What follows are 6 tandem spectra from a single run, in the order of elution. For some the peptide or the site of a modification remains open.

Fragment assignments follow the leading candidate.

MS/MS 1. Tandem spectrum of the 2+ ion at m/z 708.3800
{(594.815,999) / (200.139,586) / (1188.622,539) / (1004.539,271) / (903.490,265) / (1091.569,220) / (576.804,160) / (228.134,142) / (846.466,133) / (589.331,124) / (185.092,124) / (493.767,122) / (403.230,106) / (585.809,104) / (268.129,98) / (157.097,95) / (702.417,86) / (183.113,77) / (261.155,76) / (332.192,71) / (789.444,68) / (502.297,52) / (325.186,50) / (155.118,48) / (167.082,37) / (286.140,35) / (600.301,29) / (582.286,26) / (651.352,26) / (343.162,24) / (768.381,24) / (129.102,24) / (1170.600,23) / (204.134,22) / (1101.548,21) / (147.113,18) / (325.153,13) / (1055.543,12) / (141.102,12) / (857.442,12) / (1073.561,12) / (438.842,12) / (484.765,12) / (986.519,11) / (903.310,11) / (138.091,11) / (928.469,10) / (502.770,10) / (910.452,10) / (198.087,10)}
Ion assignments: y14²⁺ at 594.815; a2 at 200.139; y14 at 1188.622; y12 at 1004.539; y11 at 903.490; y13 at 1091.569; b2 at 228.134; y10 at 846.466; y7 at 589.331; internal PS at 185.092; y12-H2O²⁺ at 493.767; y5 at 403.230; y14-H2O²⁺ at 585.809; internal PST-H2O at 268.129; internal PS-CO at 157.097; y8 at 702.417; y3 at 261.155; y4 at 332.192; y9 at 789.444; y6 at 502.297; b3 at 325.186; internal PS-H2O at 167.082; internal PST at 286.140; y15²⁺ at 651.352; internal PSTG at 343.162; y1-H2O at 129.102; y14-H2O at 1170.600; y2 at 204.134; y1 at 147.113; y13-H2O at 1073.561; y12-H2O at 986.519; y12²⁺ at 502.770
Call: NLPSTGGSLSVAAGGK [99%]

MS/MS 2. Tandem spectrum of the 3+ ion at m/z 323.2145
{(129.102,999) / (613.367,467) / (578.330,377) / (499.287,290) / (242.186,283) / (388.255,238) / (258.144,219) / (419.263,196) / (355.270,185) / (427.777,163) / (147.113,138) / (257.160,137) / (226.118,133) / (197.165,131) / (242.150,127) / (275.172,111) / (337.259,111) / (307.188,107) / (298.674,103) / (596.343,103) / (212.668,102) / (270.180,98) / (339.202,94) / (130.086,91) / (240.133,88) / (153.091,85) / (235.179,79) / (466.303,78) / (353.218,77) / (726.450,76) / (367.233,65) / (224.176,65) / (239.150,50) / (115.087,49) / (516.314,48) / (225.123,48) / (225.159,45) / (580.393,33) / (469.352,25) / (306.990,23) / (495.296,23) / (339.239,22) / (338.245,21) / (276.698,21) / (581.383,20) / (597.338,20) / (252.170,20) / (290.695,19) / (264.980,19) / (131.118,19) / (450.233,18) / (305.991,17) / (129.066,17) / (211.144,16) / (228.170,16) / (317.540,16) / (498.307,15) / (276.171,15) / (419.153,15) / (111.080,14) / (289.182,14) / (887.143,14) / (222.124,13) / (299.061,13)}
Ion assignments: y1-H2O at 129.102; y5 at 613.367; y4-NH3 at 499.287; b2 at 242.186; y3 at 388.255; y2-NH3 at 258.144; y7-NH3²⁺ at 419.263; b3 at 355.270; y7²⁺ at 427.777; y1 at 147.113; y2-H2O at 257.160; internal PQ at 226.118; internal QI at 242.150; y2 at 275.172; b3-H2O at 337.259; y5²⁺ at 307.188; y5-NH3²⁺ at 298.674; y5-NH3 at 596.343; internal LPQ at 339.202; y1-NH3 at 130.086; y6 at 726.450; b2-H2O at 224.176; y4 at 516.314; b2-NH3 at 225.159; internal KLP at 339.239; b3-NH3 at 338.245; b5²⁺ at 290.695; internal LP at 211.144; precursor-NH3³⁺ at 317.540; y4-H2O at 498.307
Call: LKLPQIQK [99%]

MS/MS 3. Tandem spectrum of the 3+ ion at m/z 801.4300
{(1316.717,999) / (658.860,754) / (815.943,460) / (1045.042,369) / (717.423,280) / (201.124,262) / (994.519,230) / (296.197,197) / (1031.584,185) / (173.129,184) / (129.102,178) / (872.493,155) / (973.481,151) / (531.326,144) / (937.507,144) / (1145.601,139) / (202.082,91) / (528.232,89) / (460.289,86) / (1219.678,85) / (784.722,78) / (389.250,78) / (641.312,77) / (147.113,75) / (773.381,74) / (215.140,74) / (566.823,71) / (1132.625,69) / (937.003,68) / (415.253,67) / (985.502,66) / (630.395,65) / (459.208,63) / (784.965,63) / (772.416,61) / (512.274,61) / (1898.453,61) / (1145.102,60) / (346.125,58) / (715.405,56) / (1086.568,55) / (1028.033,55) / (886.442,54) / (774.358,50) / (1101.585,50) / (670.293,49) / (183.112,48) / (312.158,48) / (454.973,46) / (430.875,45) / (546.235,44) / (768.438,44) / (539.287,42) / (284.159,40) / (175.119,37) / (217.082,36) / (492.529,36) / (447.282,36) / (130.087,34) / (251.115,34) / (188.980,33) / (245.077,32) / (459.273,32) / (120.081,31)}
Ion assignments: y15 at 1316.717; y15²⁺ at 658.860; y18²⁺ at 815.943; y22²⁺ at 1045.042; y8 at 717.423; b2 at 201.124; y21²⁺ at 994.519; b3-H2O at 296.197; y12 at 1031.584; a2 at 173.129; y1-H2O at 129.102; y19²⁺ at 872.493; b9 at 973.481; y6 at 531.326; y20²⁺ 13C at 937.507; y24²⁺ 13C at 1145.601; internal SN at 202.082; y5 at 460.289; y14 at 1219.678; y4 at 389.250; b6-H2O at 641.312; y1 at 147.113; internal LT at 215.140; y13²⁺ at 566.823; y13 at 1132.625; y20²⁺ at 937.003; b4 at 415.253; y21-H2O²⁺ at 985.502; y7 at 630.395; internal LTDE at 459.208; b7 at 772.416; b5-H2O at 512.274; y24²⁺ at 1145.102; internal TDE at 346.125; y16²⁺ at 715.405; b10 at 1086.568; y23²⁺ at 1101.585; b2-H2O at 183.112; internal TD at 217.082; y1-NH3 at 130.087; internal DE at 245.077; y10²⁺ at 459.273
Call: LSLTDELSNLPSTGGSLSVAAGGKK [99%]

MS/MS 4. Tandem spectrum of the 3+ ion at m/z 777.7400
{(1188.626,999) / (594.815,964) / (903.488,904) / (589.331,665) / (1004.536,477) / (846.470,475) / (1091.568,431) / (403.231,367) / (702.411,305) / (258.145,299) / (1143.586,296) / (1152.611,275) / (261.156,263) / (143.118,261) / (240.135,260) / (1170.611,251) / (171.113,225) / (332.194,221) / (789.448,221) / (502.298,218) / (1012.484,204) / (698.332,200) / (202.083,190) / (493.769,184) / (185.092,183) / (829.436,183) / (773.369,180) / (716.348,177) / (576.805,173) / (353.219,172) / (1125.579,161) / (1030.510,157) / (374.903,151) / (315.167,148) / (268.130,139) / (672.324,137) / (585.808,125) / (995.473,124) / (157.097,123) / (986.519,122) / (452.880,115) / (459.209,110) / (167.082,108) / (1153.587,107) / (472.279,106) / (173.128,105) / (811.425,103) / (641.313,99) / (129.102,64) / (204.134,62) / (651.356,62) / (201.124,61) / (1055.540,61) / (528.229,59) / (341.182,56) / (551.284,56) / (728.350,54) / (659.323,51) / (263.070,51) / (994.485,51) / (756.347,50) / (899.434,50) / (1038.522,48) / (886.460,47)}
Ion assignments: y14 at 1188.626; y14²⁺ at 594.815; y11 at 903.488; y7 at 589.331; y12 at 1004.536; y10 at 846.470; y13 at 1091.568; y5 at 403.231; y8 at 702.411; b3 at 258.145; b11 at 1143.586; y3 at 261.156; a2 at 143.118; b3-H2O at 240.135; y14-H2O at 1170.611; b2 at 171.113; y4 at 332.194; y9 at 789.448; y6 at 502.298; b10-H2O at 1012.484; b7-H2O at 698.332; internal SN at 202.083; y12-H2O²⁺ at 493.769; internal PS at 185.092; b8 at 829.436; b7 at 716.348; b4-H2O at 353.219; b11-H2O at 1125.579; b10 at 1030.510; y4-NH3 at 315.167; y14-H2O²⁺ at 585.808; internal PS-CO at 157.097; y12-H2O at 986.519; internal LTDE at 459.209; internal PS-H2O at 167.082; b5 at 472.279; internal LS-CO at 173.128; b8-H2O at 811.425; y1-H2O at 129.102; y2 at 204.134; y15²⁺ at 651.356; internal LS at 201.124; y11-NH3 at 886.460
Call: GLSLTDELSNLPSTGGSLSVAAGGK [99%]

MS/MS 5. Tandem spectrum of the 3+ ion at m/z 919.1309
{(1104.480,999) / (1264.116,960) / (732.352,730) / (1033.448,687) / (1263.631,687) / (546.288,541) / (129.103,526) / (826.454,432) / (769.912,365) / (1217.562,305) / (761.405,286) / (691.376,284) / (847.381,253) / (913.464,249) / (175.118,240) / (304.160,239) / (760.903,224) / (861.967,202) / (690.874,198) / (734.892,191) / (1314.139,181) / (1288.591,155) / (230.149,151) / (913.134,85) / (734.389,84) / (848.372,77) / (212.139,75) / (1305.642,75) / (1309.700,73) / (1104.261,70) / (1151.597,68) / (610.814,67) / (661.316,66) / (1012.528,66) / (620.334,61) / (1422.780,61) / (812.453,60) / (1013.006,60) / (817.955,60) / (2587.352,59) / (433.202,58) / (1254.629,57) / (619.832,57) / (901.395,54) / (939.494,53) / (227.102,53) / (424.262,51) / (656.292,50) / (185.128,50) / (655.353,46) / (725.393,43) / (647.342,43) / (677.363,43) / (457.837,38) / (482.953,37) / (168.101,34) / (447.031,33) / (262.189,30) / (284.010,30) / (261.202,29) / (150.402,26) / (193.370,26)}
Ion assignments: b11 at 1104.480; y23²⁺ at 1263.631; y14²⁺ at 826.454; y13²⁺ at 769.912; b12 at 1217.562; y13-H2O²⁺ 13C at 761.405; precursor-NH3³⁺ at 913.464; y13-H2O²⁺ at 760.903; y24²⁺ at 1314.139; precursor-H2O³⁺ at 913.134; y24-NH3²⁺ at 1305.642; y23-H2O²⁺ at 1254.629
Call: QTISN[Deamidated]AC[Carbamidomethyl]GTIGLIHAIANNKDKMHF [30%] / VEQETWRETGISFVTSVTRLMER as its M+1 isotope [20%]
The fragments do not clearly separate these candidates.

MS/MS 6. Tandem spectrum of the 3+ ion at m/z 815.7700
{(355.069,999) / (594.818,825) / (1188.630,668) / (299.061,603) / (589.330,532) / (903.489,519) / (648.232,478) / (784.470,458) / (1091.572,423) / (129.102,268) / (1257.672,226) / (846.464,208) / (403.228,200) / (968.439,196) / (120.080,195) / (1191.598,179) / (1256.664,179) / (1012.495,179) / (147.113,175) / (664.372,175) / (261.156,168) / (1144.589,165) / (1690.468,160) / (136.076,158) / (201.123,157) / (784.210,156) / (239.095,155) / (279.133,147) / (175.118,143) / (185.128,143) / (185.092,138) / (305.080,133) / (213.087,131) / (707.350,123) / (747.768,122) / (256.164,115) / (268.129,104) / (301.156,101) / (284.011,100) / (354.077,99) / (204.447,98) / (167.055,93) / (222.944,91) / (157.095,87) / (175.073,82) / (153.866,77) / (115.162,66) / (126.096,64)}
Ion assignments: y14²⁺ at 594.818; y14 at 1188.630; y7 at 589.330; y11 at 903.489; y13 at 1091.572; y1-H2O at 129.102; b12 13C at 1257.672; y10 at 846.464; y5 at 403.228; b12 at 1256.664; y1 at 147.113; y3 at 261.156
Call: LGLSLTDELSNLPSTGGSLSVAAGGK as its M+1 isotope [90%]

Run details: The sample was prepared from Homo sapiens. Fragmentation technique: HCD.